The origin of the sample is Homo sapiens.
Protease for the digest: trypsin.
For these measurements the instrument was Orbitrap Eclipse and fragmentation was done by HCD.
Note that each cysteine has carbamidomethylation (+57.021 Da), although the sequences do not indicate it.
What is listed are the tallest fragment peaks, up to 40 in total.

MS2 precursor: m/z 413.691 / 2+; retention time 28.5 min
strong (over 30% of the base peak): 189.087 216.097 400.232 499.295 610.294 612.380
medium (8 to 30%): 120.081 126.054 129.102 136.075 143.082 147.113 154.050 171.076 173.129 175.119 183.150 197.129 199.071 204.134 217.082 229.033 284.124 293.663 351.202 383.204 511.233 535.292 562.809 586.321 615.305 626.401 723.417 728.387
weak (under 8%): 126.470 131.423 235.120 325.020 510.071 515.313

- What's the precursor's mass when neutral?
  Neutral mass = 2 × (m/z − 1.00728) = 825.367 Da.

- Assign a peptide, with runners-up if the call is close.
  SEVCFGK, very high, 99%

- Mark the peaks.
  147.11 is y1, 204.13 is y2, 351.20 is y3, 511.23 is y4, 217.08 is b2, 129.10 is y1-18, 199.07 is b2-18, 189.09 is a2, 120.08 is immonium F

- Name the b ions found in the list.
  b2.